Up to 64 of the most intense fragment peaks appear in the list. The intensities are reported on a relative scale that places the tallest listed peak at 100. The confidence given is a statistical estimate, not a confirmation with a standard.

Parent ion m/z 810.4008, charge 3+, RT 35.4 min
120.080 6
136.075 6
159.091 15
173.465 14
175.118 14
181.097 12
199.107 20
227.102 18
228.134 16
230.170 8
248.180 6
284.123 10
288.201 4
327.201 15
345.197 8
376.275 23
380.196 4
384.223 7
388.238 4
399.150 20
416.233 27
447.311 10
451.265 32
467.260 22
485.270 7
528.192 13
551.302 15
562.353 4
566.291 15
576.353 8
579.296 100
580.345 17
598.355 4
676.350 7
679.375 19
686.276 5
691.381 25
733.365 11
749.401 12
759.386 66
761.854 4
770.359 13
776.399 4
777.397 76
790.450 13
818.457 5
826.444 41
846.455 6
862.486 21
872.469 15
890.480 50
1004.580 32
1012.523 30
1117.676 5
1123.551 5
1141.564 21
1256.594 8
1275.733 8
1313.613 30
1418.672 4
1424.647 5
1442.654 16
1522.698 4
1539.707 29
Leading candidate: [TMT6plex]-DAYPTLPEGDEWFLDYLR, 99%
Precursor mass error: +0.7 ppm
Explained intensity: 74%
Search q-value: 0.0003
From protein: BTB domain-containing protein (CTHT_0050450, G0SD17)
Protein's organism: Chaetomium thermophilum
Measured neutral mass: 2428.181 Da
Order taken from the database: none
Fragment annotation: 175.12 is y1, 288.20 is y2, 451.27 is y3, 566.29 is y4, 679.38 is y5, 826.44 is y6, 1012.52 is y7, 1141.56 is y8, 1256.59 is y9, 1313.61 is y10, 1442.65 is y11, 1539.71 is y12, 770.36 is y12^2, 345.20 is b1, 416.23 is b2, 579.30 is b3, 676.35 is b4, 777.40 is b5, 890.48 is b6, 1123.55 is y8-18, 1424.65 is y11-18, 759.39 is b5-18, 872.47 is b6-18, 388.24 is a2, 551.30 is a3, 749.40 is a5, 862.49 is a6, 181.10 is internal PT-18, 199.11 is internal PT, 227.10 is internal PE, 284.12 is internal PEG, 399.15 is internal PEGD, 528.19 is internal PEGDE, 120.08 is Imm-F, 136.08 is Imm-Y, 159.09 is Imm-W, 230.17 is intact tag

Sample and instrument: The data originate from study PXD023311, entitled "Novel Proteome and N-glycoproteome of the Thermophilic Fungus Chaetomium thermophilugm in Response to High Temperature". The sample was taken from Thermochaetoides thermophila. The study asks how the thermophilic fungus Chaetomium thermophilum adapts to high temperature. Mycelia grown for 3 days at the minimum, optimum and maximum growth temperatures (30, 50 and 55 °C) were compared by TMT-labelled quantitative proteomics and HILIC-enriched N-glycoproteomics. For digestion, trypsin was used. Peptides were fragmented with HCD and the spectra were recorded on Q Exactive Plus.